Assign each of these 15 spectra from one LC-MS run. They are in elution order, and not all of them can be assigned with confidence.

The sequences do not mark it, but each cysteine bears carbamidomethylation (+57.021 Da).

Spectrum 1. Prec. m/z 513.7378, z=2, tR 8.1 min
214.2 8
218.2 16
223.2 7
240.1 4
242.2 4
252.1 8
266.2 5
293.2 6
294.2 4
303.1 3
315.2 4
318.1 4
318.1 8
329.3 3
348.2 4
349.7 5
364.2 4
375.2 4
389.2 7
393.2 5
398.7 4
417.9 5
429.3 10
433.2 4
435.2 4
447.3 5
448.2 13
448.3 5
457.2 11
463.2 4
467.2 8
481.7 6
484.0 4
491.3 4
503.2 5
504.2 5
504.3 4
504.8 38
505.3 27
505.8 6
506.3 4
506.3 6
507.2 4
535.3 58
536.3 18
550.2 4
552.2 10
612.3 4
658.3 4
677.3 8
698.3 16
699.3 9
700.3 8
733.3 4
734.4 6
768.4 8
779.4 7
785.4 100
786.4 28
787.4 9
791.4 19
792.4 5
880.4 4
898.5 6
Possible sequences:
  QLSYSDDAK, 0.99
Modified residues: none
Precursor mass error: -5.4 ppm
Backbone bonds with an ion: 6 of 8
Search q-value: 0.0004
Specificity: one end was not made by the enzyme
Order not fixed by the main ion series: A8-K9
What each peak is: 785.4 is y7 | 535.3 is y5 | 504.8 is prec-H2O++ | 786.4 is y7 M+1 | 791.4 is b7-H2O | 536.3 is y5 M+1 | 698.3 is y6 | 218.2 is y2 | 448.2 is y4 | 699.3 is y6 M+1 | 214.2 is a2 | 677.3 is b6-NH3 | 768.4 is y7-NH3 | 898.5 is y8 | 349.7 is y6++ | 393.2 is y7++ | 242.2 is b2 | 315.2 is y3-H2O | 329.3 is b3

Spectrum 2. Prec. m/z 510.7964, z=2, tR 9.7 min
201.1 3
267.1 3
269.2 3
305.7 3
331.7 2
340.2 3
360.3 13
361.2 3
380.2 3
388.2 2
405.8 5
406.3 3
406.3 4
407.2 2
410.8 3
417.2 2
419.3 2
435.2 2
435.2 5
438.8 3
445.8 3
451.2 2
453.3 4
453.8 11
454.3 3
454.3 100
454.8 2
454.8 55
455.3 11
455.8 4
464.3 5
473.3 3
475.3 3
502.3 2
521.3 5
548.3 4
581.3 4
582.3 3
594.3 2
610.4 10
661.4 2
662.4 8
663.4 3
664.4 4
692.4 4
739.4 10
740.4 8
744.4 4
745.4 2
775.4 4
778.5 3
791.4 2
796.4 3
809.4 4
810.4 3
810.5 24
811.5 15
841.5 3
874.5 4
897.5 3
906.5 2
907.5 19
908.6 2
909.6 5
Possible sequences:
  IPAEHLNVK, 0.99
Modified residues: none
Precursor mass error: +1.8 ppm
Backbone bonds with an ion: 8 of 8
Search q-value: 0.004
Order not fixed by the main ion series: none
What each peak is: 454.3 is y8++ | 810.5 is y7 | 907.5 is y8 | 811.5 is y7 M+1 | 360.3 is y3 | 739.4 is y6 | 610.4 is y5 | 775.4 is b7 | 874.5 is b8 | 548.3 is b5 | 473.3 is y4 | 361.2 is y3 M+1 | 908.6 is y8 M+1 | 661.4 is b6

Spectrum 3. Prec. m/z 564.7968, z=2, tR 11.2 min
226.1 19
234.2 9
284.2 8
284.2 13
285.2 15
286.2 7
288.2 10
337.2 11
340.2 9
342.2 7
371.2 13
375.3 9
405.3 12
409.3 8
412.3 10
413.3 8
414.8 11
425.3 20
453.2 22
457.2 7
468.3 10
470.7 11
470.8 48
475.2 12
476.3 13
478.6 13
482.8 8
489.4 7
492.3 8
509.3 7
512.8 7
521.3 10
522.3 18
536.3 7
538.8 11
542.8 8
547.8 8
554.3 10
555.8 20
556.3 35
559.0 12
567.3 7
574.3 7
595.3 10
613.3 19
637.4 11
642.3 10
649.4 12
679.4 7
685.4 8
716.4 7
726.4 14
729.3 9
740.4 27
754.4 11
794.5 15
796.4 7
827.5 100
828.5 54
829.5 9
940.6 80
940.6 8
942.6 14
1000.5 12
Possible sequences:
  STLSDHIIDK, 0.99
Modified residues: none
Precursor mass error: -2.8 ppm
Backbone bonds with an ion: 5 of 9
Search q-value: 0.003
Specificity: one end was not made by the enzyme
Order not fixed by the main ion series: D5-I7, I8-K10
What each peak is: 827.5 is y7 | 940.6 is y8 | 828.5 is y7 M+1 | 470.8 is y8++ | 740.4 is y6 | 555.8 is prec-H2O++ | 371.2 is b4-H2O | 284.2 is b3-H2O | 754.4 is b7 | 521.3 is y9++ | 375.3 is y3

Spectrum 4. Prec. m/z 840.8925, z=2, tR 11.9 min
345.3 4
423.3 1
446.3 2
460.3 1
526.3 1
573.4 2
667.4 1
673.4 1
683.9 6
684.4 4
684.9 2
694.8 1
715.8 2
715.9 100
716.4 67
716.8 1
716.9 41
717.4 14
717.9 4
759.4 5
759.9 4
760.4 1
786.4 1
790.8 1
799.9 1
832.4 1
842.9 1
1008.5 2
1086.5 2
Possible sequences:
  YSPPVENSSM[Oxidation]IDPTK, 0.90
Modified residues: oxidation on M10
Precursor mass error: -0.5 ppm
Backbone bonds with an ion: 5 of 14
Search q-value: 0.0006
Specificity: one end was not made by the enzyme
Order not fixed by the main ion series: Y1-S2, P3-E6, N7-M10, P13-K15
What each peak is: 715.9 is y13++ | 345.3 is y3 | 573.4 is y5 | 1008.5 is y9 | 460.3 is y4

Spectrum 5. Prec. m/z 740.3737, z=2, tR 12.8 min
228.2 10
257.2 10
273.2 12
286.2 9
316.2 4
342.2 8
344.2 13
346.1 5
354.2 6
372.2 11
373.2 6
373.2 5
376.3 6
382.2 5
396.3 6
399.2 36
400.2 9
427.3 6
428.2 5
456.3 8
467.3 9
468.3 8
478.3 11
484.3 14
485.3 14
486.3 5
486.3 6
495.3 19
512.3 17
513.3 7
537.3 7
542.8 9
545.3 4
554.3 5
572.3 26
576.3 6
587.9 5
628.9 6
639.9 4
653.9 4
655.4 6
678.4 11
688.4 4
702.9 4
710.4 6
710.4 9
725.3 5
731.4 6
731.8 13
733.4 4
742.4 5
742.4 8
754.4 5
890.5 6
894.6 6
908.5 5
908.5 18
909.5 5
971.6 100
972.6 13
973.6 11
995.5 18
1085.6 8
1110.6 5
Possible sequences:
  SNAVLSPTPQVTEH, 0.99
Modified residues: none
Precursor mass error: -2.5 ppm
Backbone bonds with an ion: 5 of 13
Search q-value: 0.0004
Specificity: one end was not made by the enzyme
Order not fixed by the main ion series: S1-N2, L5-S6, P7-T8, P9-H14
What each peak is: 572.3 is b6 | 908.5 is y8 | 995.5 is y9 or b10 | 485.3 is y4 or b5 | 344.2 is a4 | 273.2 is b3 | 372.2 is b4 | 710.4 is y6 | 467.3 is b5-H2O or y4-H2O | 742.4 is a8 | 354.2 is b4-H2O | 890.5 is y8-H2O | 731.4 is prec-H2O++ | 909.5 is y8 M+1 | 554.3 is b6-H2O | 639.9 is y12++

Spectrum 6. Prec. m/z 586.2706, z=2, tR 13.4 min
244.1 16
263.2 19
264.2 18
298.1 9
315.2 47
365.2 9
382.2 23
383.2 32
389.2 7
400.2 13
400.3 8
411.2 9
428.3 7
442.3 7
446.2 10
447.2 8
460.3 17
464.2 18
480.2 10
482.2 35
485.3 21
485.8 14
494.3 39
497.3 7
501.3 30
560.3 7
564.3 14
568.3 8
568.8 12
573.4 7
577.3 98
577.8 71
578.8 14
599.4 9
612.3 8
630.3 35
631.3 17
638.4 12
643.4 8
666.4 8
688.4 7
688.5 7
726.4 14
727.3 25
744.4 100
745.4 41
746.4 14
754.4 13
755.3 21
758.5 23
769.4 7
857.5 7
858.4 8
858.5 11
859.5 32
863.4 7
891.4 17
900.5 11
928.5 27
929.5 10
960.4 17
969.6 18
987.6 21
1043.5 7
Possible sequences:
  QDAINETHPF, 0.99
Modified residues: none
Precursor mass error: -3.3 ppm
Backbone bonds with an ion: 8 of 9
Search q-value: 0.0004
Specificity: one end was not made by the enzyme
Order not fixed by the main ion series: P9-F10
What each peak is: 744.4 is y6 | 577.3 is prec-H2O++ | 315.2 is b3 | 745.4 is y6 M+1 | 630.3 is y5 | 501.3 is y4 | 928.5 is y8 | 727.3 is y6-NH3 | 382.2 is y3-H2O | 755.3 is b7-NH3 | 263.2 is y2 | 891.4 is b8-H2O | 631.3 is y5 M+1 | 244.1 is b2 | 726.4 is y6-H2O | 400.2 is y3 | 754.4 is b7-H2O | 929.5 is y8 M+1 | 298.1 is b3-NH3 | 411.2 is b4-NH3 | 612.3 is y5-H2O | 643.4 is a6 | 1043.5 is y9 | 428.3 is b4 | 857.5 is y7

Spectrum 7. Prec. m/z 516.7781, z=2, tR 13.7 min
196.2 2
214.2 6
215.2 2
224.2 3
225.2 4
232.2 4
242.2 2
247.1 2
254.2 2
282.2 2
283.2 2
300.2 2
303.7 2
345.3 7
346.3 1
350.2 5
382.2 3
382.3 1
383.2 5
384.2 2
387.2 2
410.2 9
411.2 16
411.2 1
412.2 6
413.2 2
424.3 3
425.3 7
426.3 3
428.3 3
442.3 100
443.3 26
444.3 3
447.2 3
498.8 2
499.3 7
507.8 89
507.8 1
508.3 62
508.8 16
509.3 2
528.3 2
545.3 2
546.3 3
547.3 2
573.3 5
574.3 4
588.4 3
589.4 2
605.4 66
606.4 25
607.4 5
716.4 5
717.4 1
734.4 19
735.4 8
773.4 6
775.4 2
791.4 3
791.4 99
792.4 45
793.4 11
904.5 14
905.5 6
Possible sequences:
  QLGEYPLGR, 0.99
Modified residues: none
Precursor mass error: +1.6 ppm
Backbone bonds with an ion: 7 of 8
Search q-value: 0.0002
Specificity: one end was not made by the enzyme
Order not fixed by the main ion series: G8-R9
What each peak is: 442.3 is y4 | 791.4 is y7 | 507.8 is prec-H2O++ | 605.4 is y5 | 792.4 is y7 M+1 | 443.3 is y4 M+1 | 606.4 is y5 M+1 | 734.4 is y6 | 411.2 is b4-NH3 | 904.5 is y8 | 410.2 is b4-H2O | 735.4 is y6 M+1 | 345.3 is y3 | 425.3 is y4-NH3 | 905.5 is y8 M+1 | 573.3 is b5-H2O | 716.4 is y6-H2O | 232.2 is y2 | 225.2 is b2-NH3 | 428.3 is b4 | 424.3 is y4-H2O | 588.4 is y5-NH3 | 224.2 is b2-H2O

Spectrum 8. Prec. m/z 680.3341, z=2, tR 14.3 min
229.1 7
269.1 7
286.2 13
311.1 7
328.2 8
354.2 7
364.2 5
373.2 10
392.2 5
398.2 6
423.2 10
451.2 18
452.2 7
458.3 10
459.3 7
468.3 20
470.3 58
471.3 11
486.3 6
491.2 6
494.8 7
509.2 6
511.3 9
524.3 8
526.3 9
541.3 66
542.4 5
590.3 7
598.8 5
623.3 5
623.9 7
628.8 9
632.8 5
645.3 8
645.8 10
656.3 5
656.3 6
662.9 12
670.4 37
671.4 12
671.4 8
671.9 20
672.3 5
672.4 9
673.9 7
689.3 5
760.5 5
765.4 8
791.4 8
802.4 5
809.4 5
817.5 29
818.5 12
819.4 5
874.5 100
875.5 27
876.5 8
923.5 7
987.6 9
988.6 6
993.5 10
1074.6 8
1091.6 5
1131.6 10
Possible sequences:
  NNGSLGFEAPTPR, 0.99
Modified residues: none
Precursor mass error: -3.1 ppm
Backbone bonds with an ion: 9 of 12
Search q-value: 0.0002
Specificity: one end was not made by the enzyme
Order not fixed by the main ion series: P10-R13
What each peak is: 874.5 is y8 | 541.3 is y5 | 470.3 is y4 | 670.4 is y6 | 817.5 is y7 | 875.5 is y8 M+1 | 468.3 is b5-H2O | 286.2 is b3 | 818.5 is y7 M+1 | 471.3 is y4 M+1 | 373.2 is b4 or y3 | 1131.6 is y11 | 458.3 is a5 | 526.3 is b6-NH3 | 987.6 is y9 | 1074.6 is y10 | 524.3 is y5-NH3 | 791.4 is a8 | 269.1 is b3-NH3 | 229.1 is b2 | 486.3 is b5 | 988.6 is y9 M+1 | 542.4 is y5 M+1 | 819.4 is b8 | 802.4 is b8-NH3 | 623.3 is y12++

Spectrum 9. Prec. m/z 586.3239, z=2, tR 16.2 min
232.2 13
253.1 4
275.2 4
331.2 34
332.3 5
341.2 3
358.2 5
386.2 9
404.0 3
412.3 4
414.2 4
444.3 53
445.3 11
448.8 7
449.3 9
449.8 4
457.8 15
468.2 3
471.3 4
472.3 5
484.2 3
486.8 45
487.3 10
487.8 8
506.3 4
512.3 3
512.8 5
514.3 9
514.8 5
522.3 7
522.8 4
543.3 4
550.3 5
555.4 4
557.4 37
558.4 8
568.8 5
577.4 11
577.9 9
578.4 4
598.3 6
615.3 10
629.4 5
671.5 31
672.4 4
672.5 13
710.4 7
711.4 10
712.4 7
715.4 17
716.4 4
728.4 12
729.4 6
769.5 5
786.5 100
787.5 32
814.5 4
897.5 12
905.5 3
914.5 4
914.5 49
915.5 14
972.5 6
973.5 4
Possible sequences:
  SGLQDNLLVGR, 0.99
Modified residues: none
Precursor mass error: -2.1 ppm
Backbone bonds with an ion: 8 of 10
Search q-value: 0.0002
Specificity: one end was not made by the enzyme
Order not fixed by the main ion series: S1-G2, G10-R11
What each peak is: 786.5 is y7 | 444.3 is y4 | 914.5 is y8 | 557.4 is y5 | 331.2 is y3 | 787.5 is y7 M+1 | 671.5 is y6 | 457.8 is y8++ | 915.5 is y8 M+1 | 232.2 is y2 | 897.5 is y8-NH3 | 728.4 is b7 | 577.4 is prec-H2O++ | 445.3 is y4 M+1 | 711.4 is b7-NH3 | 615.3 is b6 | 386.2 is b4 | 514.3 is y9++ | 558.4 is y5 M+1 | 710.4 is b7-H2O | 729.4 is b7 M+1 | 598.3 is b6-NH3 | 769.5 is y7-NH3 | 358.2 is a4 | 672.4 is y6 M+1 | 484.2 is b5-NH3

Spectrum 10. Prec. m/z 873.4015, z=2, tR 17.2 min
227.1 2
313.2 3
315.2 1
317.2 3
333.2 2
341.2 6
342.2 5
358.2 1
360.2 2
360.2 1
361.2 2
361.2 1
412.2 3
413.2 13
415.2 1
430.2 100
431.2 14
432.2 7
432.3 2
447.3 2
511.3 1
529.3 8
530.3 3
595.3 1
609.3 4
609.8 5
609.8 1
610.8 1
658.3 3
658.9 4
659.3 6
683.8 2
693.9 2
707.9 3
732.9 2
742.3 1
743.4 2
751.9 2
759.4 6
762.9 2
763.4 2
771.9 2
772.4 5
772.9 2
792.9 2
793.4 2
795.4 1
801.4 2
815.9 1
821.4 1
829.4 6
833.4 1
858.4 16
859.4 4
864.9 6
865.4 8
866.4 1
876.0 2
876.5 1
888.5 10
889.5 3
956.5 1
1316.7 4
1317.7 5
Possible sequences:
  VFNGGHM[Oxidation]VPFDVPENA, 0.90
Modified residues: oxidation on M7
Precursor mass error: +0.3 ppm
Backbone bonds with an ion: 6 of 15
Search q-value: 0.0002
Specificity: one end was not made by the enzyme
Order not fixed by the main ion series: V1-N3, G4-M7, P9-D11, P13-E14, N15-A16
What each peak is: 430.2 is y4 | 858.4 is b8 | 431.2 is y4 M+1 | 413.2 is y4-NH3 | 888.5 is y8 | 529.3 is y5 | 759.4 is b7 | 658.9 is b12++ | 859.4 is b8 M+1 | 609.3 is b11++ | 1316.7 is b12 | 412.2 is y4-H2O | 889.5 is y8 M+1 | 530.3 is y5 M+1 | 771.9 is b14++ | 361.2 is b3 | 447.3 is a5

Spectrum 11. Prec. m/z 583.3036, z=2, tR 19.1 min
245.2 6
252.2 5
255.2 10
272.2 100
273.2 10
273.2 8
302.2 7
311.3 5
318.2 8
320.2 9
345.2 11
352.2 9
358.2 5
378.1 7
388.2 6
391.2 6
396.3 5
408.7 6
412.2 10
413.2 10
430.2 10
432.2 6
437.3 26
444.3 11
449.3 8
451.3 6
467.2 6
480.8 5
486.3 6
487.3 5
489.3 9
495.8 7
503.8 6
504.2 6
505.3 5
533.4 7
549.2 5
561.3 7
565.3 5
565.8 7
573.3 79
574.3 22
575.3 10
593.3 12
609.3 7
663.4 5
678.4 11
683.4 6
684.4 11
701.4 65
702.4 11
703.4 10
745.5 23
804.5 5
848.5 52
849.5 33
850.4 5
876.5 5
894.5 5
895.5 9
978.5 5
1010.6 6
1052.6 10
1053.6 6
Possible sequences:
  LGFFQSVDPR, 0.99
Modified residues: none
Precursor mass error: -0.1 ppm
Backbone bonds with an ion: 6 of 9
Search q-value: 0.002
Specificity: one end was not made by the enzyme
Order not fixed by the main ion series: G2-F3, V7-D8, P9-R10
What each peak is: 272.2 is y2 | 573.3 is y5 | 701.4 is y6 | 848.5 is y7 | 849.5 is y7 M+1 | 437.3 is a4 | 593.3 is b5 | 702.4 is y6 M+1 | 684.4 is y6-NH3 | 255.2 is y2-NH3 | 1052.6 is y9 | 489.3 is y8-H2O++ | 318.2 is b3 | 1053.6 is y9 M+1 | 683.4 is y6-H2O | 486.3 is y4 | 663.4 is b6-NH3 | 876.5 is b8-H2O | 565.3 is a5 | 978.5 is y8-NH3 | 894.5 is b8

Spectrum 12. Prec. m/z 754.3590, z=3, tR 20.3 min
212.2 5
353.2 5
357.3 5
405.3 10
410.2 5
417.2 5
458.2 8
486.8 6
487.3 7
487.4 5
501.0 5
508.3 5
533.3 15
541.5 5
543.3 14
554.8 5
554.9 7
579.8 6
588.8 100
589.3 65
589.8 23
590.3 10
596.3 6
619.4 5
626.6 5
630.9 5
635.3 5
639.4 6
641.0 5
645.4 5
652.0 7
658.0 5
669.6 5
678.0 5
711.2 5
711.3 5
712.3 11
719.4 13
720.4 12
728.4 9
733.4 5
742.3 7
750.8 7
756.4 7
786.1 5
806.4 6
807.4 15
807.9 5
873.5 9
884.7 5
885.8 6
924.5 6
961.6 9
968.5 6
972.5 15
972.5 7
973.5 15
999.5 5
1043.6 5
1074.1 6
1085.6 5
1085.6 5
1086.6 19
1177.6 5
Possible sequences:
  ASSAEHEFLIPDSASWQMVR, 0.90
Modified residues: none
Precursor mass error: -1.4 ppm
Backbone bonds with an ion: 7 of 19
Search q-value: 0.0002
Specificity: one end was not made by the enzyme
Order not fixed by the main ion series: A1-E7, F8-L9, P11-A14, M18-R20
What each peak is: 588.8 is y10++ | 1086.6 is y19-H2O++ | 533.3 is y4 | 972.5 is b9 | 543.3 is b10++ | 719.4 is y5 | 712.3 is b7 | 405.3 is y3 | 728.4 is b14++ | 486.8 is b9++ | 806.4 is y6 | 645.4 is y11++ | 1085.6 is b10

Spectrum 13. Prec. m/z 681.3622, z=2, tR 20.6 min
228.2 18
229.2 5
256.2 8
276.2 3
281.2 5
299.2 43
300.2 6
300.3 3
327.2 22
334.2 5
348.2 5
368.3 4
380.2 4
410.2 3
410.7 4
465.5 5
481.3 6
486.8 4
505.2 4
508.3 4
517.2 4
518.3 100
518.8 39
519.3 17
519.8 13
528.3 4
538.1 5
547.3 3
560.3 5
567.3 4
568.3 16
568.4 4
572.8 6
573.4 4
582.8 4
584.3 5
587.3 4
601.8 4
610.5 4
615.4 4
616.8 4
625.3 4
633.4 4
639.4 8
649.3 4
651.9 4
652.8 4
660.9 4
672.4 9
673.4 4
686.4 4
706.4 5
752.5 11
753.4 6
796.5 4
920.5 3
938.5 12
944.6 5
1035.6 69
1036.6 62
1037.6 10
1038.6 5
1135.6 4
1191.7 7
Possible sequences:
  AVGVPGELMGLYR, 0.99
Modified residues: none
Precursor mass error: -5.5 ppm
Backbone bonds with an ion: 8 of 12
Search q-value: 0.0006
Specificity: one end was not made by the enzyme
Order not fixed by the main ion series: A1-V2, G10-R13
What each peak is: 518.3 is y9++ | 1035.6 is y9 | 299.2 is a4 | 327.2 is b4 | 228.2 is b3 | 938.5 is y8 | 752.5 is y6 | 672.4 is prec-H2O++ | 639.4 is y5 | 1191.7 is y11 | 753.4 is y6 M+1 | 481.3 is b6 | 508.3 is y4 | 920.5 is y8-H2O

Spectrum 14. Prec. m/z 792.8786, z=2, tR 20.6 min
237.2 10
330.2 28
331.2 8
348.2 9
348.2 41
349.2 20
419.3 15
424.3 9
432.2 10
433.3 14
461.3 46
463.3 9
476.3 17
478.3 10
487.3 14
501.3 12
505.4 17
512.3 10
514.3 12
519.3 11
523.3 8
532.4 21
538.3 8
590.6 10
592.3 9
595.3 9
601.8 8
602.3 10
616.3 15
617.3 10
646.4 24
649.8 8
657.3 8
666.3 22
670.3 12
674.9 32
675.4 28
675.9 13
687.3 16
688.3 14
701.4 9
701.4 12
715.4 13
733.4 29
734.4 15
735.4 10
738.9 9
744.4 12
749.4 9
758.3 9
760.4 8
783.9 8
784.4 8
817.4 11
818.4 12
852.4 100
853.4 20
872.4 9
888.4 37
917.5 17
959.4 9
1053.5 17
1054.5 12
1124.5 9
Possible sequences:
  FSIIAGGSPSSSQEAF, 0.90
Modified residues: none
Precursor mass error: -2.6 ppm
Backbone bonds with an ion: 7 of 15
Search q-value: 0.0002
Specificity: one end was not made by the enzyme
Order not fixed by the main ion series: F1-I3, P9-S10, S11-E14, A15-F16
What each peak is: 852.4 is y8 | 461.3 is b4 | 348.2 is b3 | 733.4 is b8 | 330.2 is b3-H2O | 646.4 is b7 | 532.4 is b5 | 853.4 is y8 M+1 | 476.3 is y4-H2O | 917.5 is b10 | 1053.5 is y11 | 734.4 is b8 M+1 | 433.3 is a4 | 715.4 is b8-H2O | 1054.5 is y11 M+1 | 514.3 is b5-H2O | 237.2 is y2 | 1124.5 is y12 | 783.9 is prec-H2O++

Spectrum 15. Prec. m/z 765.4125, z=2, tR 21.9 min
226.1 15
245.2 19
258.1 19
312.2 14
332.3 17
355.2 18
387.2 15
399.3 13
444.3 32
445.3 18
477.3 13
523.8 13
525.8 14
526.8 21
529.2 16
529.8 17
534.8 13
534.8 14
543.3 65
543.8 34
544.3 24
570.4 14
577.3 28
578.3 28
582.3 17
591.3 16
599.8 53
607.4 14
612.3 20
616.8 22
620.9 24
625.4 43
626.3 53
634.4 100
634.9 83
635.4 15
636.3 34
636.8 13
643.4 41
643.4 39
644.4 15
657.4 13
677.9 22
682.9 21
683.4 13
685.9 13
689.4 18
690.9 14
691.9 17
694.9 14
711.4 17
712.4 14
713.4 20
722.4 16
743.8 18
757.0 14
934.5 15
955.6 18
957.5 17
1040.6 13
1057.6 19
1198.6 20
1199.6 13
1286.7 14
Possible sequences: no reliable match

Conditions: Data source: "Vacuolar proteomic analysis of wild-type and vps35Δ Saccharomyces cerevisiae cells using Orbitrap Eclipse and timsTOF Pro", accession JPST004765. Biological source: Saccharomyces cerevisiae. Vacuoles isolated from stationary-phase yeast cells; label-free LC-MS/MS acquired on Orbitrap Eclipse and timsTOF Pro for cross-validation. Conditions of this sample: strain: BY4741; material: isolated vacuoles; genotype: wild type; time: stationary phase. The proteins underwent trypsin digestion. Fragments were measured at unit resolution, so match them within 0.5 m/z.